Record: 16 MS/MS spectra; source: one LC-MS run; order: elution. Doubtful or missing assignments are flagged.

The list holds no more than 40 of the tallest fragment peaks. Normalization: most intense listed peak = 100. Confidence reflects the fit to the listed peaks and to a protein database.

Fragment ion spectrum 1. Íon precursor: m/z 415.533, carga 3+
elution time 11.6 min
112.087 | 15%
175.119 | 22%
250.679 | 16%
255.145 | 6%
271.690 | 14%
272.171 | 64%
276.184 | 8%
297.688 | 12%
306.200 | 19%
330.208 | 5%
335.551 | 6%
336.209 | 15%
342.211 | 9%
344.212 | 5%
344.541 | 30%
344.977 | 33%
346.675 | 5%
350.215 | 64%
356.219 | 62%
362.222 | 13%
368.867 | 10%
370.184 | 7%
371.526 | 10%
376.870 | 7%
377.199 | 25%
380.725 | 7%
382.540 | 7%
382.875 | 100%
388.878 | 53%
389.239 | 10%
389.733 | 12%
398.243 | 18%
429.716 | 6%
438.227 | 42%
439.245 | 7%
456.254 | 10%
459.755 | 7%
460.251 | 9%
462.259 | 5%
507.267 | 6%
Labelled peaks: 175.119 y1 +R, 272.171 y2 +P, 271.690 b2 2+ +[+229.1629]-RR, 255.145 y2-NH3, 306.200 b3-H3PO4 2+, 346.675 b3-NH3 2+, 438.227 b5-H3PO4 2+, 382.875 p-H3PO4 3+, 112.087 immonium R-NH3
Top candidate: [+229.1629]-RRS[+79.9663]PS[+79.9663]PR [secure, 98%]
Theoretical neutral mass: 1243.5791 Da

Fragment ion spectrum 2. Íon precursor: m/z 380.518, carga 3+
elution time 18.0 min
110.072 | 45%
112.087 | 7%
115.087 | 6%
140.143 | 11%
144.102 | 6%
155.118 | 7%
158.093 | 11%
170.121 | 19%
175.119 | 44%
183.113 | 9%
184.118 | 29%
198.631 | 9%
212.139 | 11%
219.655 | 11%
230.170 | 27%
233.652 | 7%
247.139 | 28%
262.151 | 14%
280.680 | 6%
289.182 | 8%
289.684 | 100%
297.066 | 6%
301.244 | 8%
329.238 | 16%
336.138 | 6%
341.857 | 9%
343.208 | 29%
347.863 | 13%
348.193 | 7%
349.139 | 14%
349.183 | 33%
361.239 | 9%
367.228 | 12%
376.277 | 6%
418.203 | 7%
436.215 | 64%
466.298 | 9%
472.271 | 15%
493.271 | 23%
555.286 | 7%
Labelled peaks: 175.119 y1 +R, 262.151 y2 +S, 349.183 y3 +S, 436.215 y4 +S, 367.228 b1 +[+229.1629]-H, 184.118 b1 2+, 158.093 y1-NH3, 418.203 y4-H2O, 493.271 b3-H3PO4, 247.139 b3-H3PO4 2+, 347.863 p-H3PO4 3+, 110.072 immonium H, 112.087 immonium R-NH3, 230.170 intact tag
Top candidate: [+229.1629]-HGS[+79.9663]LSSSR [secure, 98%]
Theoretical neutral mass: 1138.5335 Da

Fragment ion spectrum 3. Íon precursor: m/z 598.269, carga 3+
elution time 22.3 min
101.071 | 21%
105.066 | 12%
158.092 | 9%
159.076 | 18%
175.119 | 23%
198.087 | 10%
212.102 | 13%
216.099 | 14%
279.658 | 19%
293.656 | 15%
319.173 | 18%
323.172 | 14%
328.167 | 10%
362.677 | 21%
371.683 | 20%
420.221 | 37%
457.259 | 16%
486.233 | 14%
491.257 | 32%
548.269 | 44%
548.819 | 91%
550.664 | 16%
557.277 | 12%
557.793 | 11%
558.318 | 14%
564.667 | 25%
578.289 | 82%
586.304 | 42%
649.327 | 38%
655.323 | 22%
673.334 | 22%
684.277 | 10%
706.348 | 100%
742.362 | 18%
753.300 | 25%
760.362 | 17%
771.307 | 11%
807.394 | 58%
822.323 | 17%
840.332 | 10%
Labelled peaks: 175.119 y1 +R, 319.173 y3 +SG, 420.221 y4 +T, 491.257 y5 +A, 578.289 y6 +S, 649.327 y7 +A, 706.348 y8 +G, 807.394 y9 +T, 684.277 b4, 771.307 b5 +S, 158.092 y1-NH3, 457.259 b3-H3PO4, 586.304 b4-H3PO4, 673.334 b5-H3PO4, 753.300 b5-H2O, 760.362 b6-H3PO4, 840.332 b6-H2O, 159.076 int(TG), 198.087 int(SQ-H2O), 216.099 int(SQ), 101.071 immonium Q
Top candidate: [+229.1629]-TGS[+79.9663]ESSQTGASATSGR [favoured, 65%]; [+229.1629]-T[+79.9663]GSESSQTGASATSGR [outside chance, 30%]
The fragments leave the site open.

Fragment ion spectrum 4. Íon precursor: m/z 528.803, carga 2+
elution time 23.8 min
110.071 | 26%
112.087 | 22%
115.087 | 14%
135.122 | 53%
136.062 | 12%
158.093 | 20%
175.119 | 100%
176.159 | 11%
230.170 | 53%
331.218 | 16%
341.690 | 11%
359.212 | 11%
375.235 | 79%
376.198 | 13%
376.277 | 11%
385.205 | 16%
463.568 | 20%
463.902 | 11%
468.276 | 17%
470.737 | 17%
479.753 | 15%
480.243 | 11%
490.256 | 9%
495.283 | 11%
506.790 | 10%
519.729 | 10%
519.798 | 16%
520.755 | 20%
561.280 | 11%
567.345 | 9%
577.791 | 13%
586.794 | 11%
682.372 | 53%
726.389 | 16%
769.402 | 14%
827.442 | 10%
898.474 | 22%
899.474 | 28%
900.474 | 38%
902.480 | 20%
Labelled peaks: 175.119 y1 +R, 375.235 y3 +SL, 726.389 y6 +HVD, 331.218 b1 +[+229.1629]-T, 468.276 b2 +H, 567.345 b3 +V, 682.372 b4 +D, 341.690 b4 2+, 769.402 b5 +S, 385.205 b5 2+, 158.093 y1-NH3, 376.198 b5-H2O 2+, 519.798 p-H2O 2+, 110.071 immonium H, 112.087 immonium R-NH3, 230.170 intact tag
Top candidate: [+229.1629]-THVDSLR [secure, 99%]
Theoretical neutral mass: 1055.5926 Da

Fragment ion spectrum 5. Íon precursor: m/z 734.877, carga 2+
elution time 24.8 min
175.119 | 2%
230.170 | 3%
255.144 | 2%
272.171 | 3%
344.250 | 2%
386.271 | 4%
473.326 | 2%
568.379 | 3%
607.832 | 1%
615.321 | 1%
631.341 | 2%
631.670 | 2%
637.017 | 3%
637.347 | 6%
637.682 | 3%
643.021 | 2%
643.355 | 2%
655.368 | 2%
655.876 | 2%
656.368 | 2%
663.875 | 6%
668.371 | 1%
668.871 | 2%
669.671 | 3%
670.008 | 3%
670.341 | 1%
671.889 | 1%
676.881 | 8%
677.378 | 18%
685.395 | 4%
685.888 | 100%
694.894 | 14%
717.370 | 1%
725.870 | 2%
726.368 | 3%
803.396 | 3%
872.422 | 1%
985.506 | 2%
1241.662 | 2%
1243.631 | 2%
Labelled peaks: 175.119 y1 +R, 272.171 y2 +P, 615.321 y6, 803.396 y8 +ST, 386.271 b1 +[+229.1629]-R, 255.144 y2-NH3, 872.422 y9-H3PO4, 985.506 y10-H3PO4, 568.379 b3-H3PO4, 685.888 p-H3PO4 2+, 725.870 p-H2O 2+, 726.368 p-NH3 2+, 230.170 intact tag
Top candidate: [+229.1629]-RLS[+79.9663]STGGQTPR [probable, 95%]
Theoretical neutral mass: 1467.7398 Da

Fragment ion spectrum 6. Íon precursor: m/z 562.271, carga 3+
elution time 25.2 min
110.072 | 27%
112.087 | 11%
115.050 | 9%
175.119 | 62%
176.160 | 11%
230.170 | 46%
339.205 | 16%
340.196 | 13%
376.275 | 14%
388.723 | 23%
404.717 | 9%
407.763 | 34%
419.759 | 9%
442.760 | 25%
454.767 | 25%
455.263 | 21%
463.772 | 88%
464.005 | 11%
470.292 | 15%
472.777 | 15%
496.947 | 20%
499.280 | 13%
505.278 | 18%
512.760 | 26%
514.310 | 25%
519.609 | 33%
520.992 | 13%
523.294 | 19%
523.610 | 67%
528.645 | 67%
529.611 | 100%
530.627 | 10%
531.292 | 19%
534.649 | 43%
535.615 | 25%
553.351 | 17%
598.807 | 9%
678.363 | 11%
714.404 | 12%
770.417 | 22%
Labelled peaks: 175.119 y1 +R, 531.292 y5, 678.363 y6 +F, 340.196 b4-H3PO4 2+, 404.717 b5-H3PO4 2+, 529.611 p-H3PO4 3+, 110.072 immonium H, 112.087 immonium R-NH3, 230.170 intact tag
Top candidate: [+229.1629]-RHSS[+79.9663]ETFSAPTR [uncertain, 60%]; [+229.1629]-RHS[+79.9663]SETFSAPTR [outside chance, 30%]
The fragments leave the site open.

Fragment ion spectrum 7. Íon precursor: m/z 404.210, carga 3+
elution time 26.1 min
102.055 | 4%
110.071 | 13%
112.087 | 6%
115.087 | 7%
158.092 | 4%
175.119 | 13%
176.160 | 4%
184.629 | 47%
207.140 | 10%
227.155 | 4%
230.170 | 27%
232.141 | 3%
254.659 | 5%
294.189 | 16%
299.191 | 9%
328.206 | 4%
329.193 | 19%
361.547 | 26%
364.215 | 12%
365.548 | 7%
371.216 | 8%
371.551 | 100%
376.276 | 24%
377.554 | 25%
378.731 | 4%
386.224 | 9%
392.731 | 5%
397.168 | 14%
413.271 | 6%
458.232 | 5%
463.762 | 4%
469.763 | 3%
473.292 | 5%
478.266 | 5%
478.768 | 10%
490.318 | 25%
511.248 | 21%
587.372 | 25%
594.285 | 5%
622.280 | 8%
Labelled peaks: 175.119 y1 +R, 232.141 y2 +G, 329.193 y3 +P, 458.232 y4 +E, 364.215 y6 2+ +LR, 397.168 b1 +[+229.1629]-S[+79.9663], 158.092 y1-NH3, 386.224 b2-H3PO4, 328.206 b4-H3PO4 2+, 392.731 b5-H3PO4 2+, 469.763 b7-H3PO4 2+, 371.551 p-H3PO4 3+, 102.055 immonium E, 112.087 immonium R-NH3, 230.170 intact tag
Top candidate: [+229.1629]-S[+79.9663]SLREPGR [uncertain, 60%]; [+229.1629]-SS[+79.9663]LREPGR [outside chance, 35%]
The fragments leave the site open.

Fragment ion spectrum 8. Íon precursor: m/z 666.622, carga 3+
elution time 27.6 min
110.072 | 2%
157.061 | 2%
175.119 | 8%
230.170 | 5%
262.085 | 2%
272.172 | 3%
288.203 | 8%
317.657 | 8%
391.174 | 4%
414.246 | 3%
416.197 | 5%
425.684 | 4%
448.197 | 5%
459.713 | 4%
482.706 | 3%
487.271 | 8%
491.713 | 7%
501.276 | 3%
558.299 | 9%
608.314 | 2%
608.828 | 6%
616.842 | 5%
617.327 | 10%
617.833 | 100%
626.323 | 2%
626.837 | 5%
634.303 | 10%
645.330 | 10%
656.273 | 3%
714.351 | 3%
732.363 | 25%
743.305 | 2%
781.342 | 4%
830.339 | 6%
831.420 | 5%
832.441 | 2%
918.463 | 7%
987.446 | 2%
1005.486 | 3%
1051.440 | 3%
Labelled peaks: 175.119 y1 +R, 288.203 y2 +L, 656.273 y6, 743.305 y7 +S, 830.339 y8 +S, 487.271 b2 +[+229.1629]-EQ, 634.303 b3 +M[+15.9949], 781.342 b4 +M[+15.9949], 414.246 y4-H3PO4, 501.276 y5-H3PO4, 558.299 y6-H3PO4, 645.330 y7-H3PO4, 732.363 y8-H3PO4, 918.463 y10-H3PO4, 1005.486 y11-H3PO4, 1051.440 b7-H2O, 230.170 intact tag
Top candidate: [+229.1629]-EQM[+15.9949]M[+15.9949]NSSVSSGSGS[+79.9663]LR [favoured, 80%]; [+229.1629]-EQM[+15.9949]M[+15.9949]NSSVSSGS[+79.9663]GSLR [outside chance, 15%]
The fragments leave the site open.

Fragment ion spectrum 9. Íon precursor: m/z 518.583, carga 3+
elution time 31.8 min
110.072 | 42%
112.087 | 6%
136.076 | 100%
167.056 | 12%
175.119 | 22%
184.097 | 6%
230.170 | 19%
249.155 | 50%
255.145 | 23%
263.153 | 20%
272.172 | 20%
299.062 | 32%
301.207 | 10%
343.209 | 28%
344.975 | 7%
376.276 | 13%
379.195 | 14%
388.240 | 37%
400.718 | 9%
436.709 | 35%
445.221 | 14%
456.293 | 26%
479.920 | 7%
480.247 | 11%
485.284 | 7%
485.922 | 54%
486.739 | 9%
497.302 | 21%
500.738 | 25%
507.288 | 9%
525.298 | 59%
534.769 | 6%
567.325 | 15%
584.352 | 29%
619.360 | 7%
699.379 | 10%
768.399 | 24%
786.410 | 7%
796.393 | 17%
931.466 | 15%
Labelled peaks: 175.119 y1 +R, 272.172 y2 +P, 343.209 y3 +A, 456.293 y4 +L, 584.352 y5 +Q, 699.379 y6 +D, 301.207 b1 +[+229.1629]-A, 388.240 b2 +S, 525.298 b3 +H, 263.153 b3 2+, 255.145 y2-NH3, 567.325 y5-NH3, 768.399 y7-H3PO4, 931.466 y8-H3PO4, 534.769 y9-H3PO4 2+, 507.288 b3-H2O, 379.195 b5-H3PO4 2+, 436.709 b6-H3PO4 2+, 500.738 b7-H3PO4 2+, 497.302 a3, 485.922 p-H3PO4 3+, 110.072 immonium H, 112.087 immonium R-NH3, 136.076 immonium Y, 230.170 intact tag
Top candidate: [+229.1629]-ASHYS[+79.9663]DQLAPR [secure, 99%]
Theoretical neutral mass: 1552.7238 Da

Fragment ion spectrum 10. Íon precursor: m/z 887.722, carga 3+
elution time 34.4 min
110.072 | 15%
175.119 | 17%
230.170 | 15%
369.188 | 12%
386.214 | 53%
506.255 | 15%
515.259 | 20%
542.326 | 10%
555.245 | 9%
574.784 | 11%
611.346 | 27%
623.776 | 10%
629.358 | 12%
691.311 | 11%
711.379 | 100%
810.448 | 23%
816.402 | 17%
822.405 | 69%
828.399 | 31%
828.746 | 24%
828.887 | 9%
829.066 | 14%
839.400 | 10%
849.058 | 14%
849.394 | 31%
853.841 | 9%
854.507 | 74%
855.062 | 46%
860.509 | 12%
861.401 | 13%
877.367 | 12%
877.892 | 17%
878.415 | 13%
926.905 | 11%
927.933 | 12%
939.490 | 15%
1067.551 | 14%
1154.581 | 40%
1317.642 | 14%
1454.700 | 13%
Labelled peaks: 175.119 y1 +R, 386.214 y3 +PN, 515.259 y4 +E, 711.379 y6 +PV, 810.448 y7 +V, 939.490 y8 +E, 1067.551 y9 +Q, 1154.581 y10 +S, 1317.642 y11 +Y, 1454.700 y12 +H, 369.188 y3-NH3, 542.326 b3-H2O, 629.358 b4-H3PO4, 555.245 b8-H3PO4 2+, 623.776 b9-H3PO4 2+, 877.367 b13-H3PO4 2+, 926.905 b14-H3PO4 2+, 855.062 p-H3PO4 3+, 110.072 immonium H, 230.170 intact tag
Top candidate: [+229.1629]-SRSS[+79.9663]PS[+79.9663]TDHYSQEVPVEPNR [outside chance, 20%]; [+229.1629]-S[+79.9663]RSSPS[+79.9663]TDHYSQEVPVEPNR [outside chance, 20%]; [+229.1629]-SRS[+79.9663]SPS[+79.9663]TDHYSQEVPVEPNR [outside chance, 15%]; [+229.1629]-SRSS[+79.9663]PST[+79.9663]DHYSQEVPVEPNR [outside chance, 10%]; something else [outside chance, 35%]
The fragments leave the site open.

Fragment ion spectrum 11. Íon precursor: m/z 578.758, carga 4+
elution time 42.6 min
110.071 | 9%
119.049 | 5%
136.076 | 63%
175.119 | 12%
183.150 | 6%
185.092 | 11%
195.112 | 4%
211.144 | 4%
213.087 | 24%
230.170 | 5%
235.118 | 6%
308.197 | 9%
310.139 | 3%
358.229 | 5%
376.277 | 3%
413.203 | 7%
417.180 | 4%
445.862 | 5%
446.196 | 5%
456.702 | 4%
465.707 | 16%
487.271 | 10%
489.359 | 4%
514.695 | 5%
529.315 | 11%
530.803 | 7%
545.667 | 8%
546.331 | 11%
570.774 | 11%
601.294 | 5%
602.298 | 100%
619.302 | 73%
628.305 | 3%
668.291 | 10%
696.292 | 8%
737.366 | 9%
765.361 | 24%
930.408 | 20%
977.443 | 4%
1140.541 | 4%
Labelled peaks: 175.119 y1 +R, 514.695 y8 2+, 668.291 y11 2+ +PPL, 445.862 y11 3+, 358.229 b2 +[+229.1629]-GA, 487.271 b3 +E, 602.298 b4 +D, 765.361 b5 +Y, 977.443 b7 +PD, 446.196 y4-H3PO4, 696.292 y6-H3PO4, 417.180 y7-H3PO4 2+, 930.408 y8-H3PO4, 465.707 y8-H3PO4 2+, 1140.541 y10-H3PO4, 570.774 y10-H3PO4 2+, 619.302 y11-H3PO4 2+, 737.366 a5, 183.150 int(PL-CO), 185.092 int(PD-CO), 195.112 int(PP), 211.144 int(PL), 213.087 int(PD), 235.118 int(PH), 308.197 int(PPL), 310.139 int(PDP), 110.071 immonium H, 136.076 immonium Y, 230.170 intact tag
Top candidate: [+229.1629]-GAEDYPDPPLPHSYS[+79.9663]SDR [uncertain, 45%]; [+229.1629]-GAEDYPDPPLPHSYSS[+79.9663]DR [uncertain, 40%]; [+229.1629]-GAEDYPDPPLPHS[+79.9663]YSSDR [outside chance, 15%]
The fragments leave the site open.

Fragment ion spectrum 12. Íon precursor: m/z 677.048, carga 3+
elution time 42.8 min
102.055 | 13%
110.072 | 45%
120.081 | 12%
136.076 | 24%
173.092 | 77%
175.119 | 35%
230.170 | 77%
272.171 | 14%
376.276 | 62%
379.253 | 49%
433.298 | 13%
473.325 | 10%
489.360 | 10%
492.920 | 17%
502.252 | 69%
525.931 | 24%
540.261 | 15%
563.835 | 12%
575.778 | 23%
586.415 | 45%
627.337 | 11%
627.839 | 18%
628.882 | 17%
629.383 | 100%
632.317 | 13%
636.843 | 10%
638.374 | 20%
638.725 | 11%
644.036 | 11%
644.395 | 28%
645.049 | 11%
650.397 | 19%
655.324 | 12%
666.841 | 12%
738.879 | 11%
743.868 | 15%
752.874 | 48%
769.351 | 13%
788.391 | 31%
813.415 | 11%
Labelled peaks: 376.276 y1 +K[+229.1629], 489.360 y2 +L, 586.415 y3 +P, 379.253 b3-H3PO4 2+, 644.395 p-H3PO4 3+, 102.055 immonium E, 120.081 immonium F, 230.170 intact tag
Top candidate: [+229.1629]-K[+229.1629]TS[+79.9663]PEFSQPLK[+229.1629] [probable, 85%]; something else [outside chance, 15%]
Theoretical neutral mass: 2028.1265 Da

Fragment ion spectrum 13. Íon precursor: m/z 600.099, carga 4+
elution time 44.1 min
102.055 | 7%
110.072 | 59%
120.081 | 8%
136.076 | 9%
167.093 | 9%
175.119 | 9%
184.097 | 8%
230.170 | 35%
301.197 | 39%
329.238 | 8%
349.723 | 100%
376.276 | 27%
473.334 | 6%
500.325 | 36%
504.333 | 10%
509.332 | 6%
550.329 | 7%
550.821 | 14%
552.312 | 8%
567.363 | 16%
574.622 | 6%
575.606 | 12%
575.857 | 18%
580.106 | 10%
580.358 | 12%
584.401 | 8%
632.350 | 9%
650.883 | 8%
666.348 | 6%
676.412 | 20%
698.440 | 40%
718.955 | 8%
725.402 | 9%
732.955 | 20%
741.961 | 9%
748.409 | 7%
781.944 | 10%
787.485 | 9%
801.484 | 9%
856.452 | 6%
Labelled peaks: 376.276 y1 +K[+229.1629], 504.333 y2 +Q, 301.197 y3 2+ +P, 698.440 y4 +P, 349.723 y4 2+, 650.883 y10 2+, 329.238 b1 +[+229.1629]-V, 725.402 b9 2+, 781.944 b10 2+ +L, 550.329 y8-NH3 2+, 500.325 b5-H3PO4 2+, 632.350 b7-H2O 2+, 676.412 b9-H3PO4 2+, 732.955 b10-H3PO4 2+, 801.484 b11-H3PO4 2+, 575.606 p-H3PO4 4+, 110.072 immonium H, 230.170 intact tag, 575.857 p-H3PO4 4+ isotope
Top candidate: [+229.1629]-VLMK[+229.1629]S[+79.9663]PSPALHPPQK[+229.1629] [probable, 95%]
Theoretical neutral mass: 2396.3624 Da

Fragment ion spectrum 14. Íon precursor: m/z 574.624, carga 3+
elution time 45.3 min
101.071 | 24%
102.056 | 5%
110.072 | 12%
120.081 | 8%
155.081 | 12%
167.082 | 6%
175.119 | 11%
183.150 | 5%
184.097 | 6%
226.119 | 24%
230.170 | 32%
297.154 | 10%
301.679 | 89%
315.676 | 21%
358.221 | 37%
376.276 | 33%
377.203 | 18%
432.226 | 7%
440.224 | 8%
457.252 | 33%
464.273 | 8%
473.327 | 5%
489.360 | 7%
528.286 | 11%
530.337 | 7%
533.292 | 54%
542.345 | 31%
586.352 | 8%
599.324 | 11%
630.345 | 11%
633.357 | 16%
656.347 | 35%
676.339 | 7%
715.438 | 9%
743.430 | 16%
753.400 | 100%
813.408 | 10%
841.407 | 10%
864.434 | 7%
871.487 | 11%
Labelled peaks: 175.119 y1 +R, 457.252 y4 +PQG, 528.286 y5 +A, 599.324 y6 +A, 656.347 y7 +G, 753.400 y8 +P, 377.203 y8 2+, 464.273 b2 +[+229.1629]-SF, 841.407 b5 +S[+79.9663]PL, 440.224 y4-NH3, 864.434 y9-NH3, 533.292 b3-H3PO4, 630.345 b4-H3PO4, 743.430 b5-H3PO4, 871.487 b6-H3PO4, 813.408 a5, 155.081 int(PG), 226.119 int(QP), 297.154 int(APQ), 101.071 immonium Q, 120.081 immonium F, 230.170 intact tag
Top candidate: [+229.1629]-SFS[+79.9663]PLQPGAAPQGR [secure, 98%]
Theoretical neutral mass: 1720.8501 Da

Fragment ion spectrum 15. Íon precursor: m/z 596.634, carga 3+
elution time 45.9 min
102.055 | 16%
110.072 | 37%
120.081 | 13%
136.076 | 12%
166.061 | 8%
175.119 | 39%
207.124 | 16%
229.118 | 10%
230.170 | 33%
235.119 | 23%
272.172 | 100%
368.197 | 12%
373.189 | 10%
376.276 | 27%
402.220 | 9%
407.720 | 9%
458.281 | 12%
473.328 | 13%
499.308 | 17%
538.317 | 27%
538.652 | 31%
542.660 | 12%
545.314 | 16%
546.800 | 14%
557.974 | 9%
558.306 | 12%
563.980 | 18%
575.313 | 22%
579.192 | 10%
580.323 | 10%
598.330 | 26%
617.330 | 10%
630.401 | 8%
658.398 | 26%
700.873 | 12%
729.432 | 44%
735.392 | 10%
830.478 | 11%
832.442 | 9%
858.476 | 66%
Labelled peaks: 175.119 y1 +R, 272.172 y2 +P, 458.281 b2 +[+229.1629]-LD, 545.314 b3 +S, 658.398 b4 +L, 729.432 b5 +A, 858.476 b6 +E, 546.800 b8 2+ +PH, 575.313 b9 2+ +G, 598.330 y6-H3PO4, 735.392 y7-H3PO4, 368.197 y7-H3PO4 2+, 832.442 y8-H3PO4, 630.401 a4, 830.478 a6, 563.980 p-H3PO4 3+, 207.124 int(PH-CO), 235.119 int(PH), 102.055 immonium E, 110.072 immonium H, 230.170 intact tag
Top candidate: [+229.1629]-LDSLAEPHGLSS[+79.9663]PR [probable, 90%]; [+229.1629]-LDSLAEPHGLS[+79.9663]SPR [outside chance, 10%]
The fragments leave the site open.
Theoretical neutral mass: 1786.8818 Da

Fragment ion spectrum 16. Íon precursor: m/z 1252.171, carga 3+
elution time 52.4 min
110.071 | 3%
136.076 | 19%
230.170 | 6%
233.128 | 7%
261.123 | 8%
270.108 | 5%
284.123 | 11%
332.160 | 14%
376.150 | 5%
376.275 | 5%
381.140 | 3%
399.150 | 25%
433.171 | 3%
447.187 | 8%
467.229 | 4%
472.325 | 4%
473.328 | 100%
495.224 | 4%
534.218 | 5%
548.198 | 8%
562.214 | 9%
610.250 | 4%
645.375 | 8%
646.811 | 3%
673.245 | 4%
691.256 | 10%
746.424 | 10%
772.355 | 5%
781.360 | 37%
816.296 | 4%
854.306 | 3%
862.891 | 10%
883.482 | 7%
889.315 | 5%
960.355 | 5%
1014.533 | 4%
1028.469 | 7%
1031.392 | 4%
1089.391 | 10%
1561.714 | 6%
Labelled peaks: 376.275 y1 +K[+229.1629], 473.328 y2 +P, 645.375 y4 +GD, 746.424 y5 +T, 883.482 y6 +H, 646.811 y9 2+ +YDM, 1561.714 y12 +PGD, 781.360 y12 2+, 862.891 y13 2+ +Y, 1028.469 y16 2+ +PYA, 691.256 b6, 772.355 y12-H2O 2+, 673.245 b6-H2O, 233.128 int(YP-CO), 261.123 int(YP), 270.108 int(PGD), 284.123 int(PAD), 332.160 int(YPA), 376.150 int(YDP), 399.150 int(PADD), 433.171 int(YPGD), 447.187 int(YPAD), 495.224 int(PYAY), 548.198 int(PGDYD), 562.214 int(PADDY), 110.071 immonium H, 136.076 immonium Y, 230.170 intact tag
Top candidate: [+42.0106]-SYPADDYES[+79.9663]EAAYDPYAYPGDYDMHTGDPK[+229.1629] [favoured, 65%]; [+42.0106]-SYPADDYESEAAY[+79.9663]DPYAYPGDYDMHTGDPK[+229.1629] [outside chance, 15%]; [+42.0106]-SYPADDY[+79.9663]ESEAAYDPYAYPGDYDMHTGDPK[+229.1629] [outside chance, 5%]
The fragments leave the site open.

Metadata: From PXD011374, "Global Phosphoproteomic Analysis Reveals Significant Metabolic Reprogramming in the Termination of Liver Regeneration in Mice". The sample under study is from Mus musculus. The protease used was trypsin. Acquisition: HCD on Q Exactive Plus.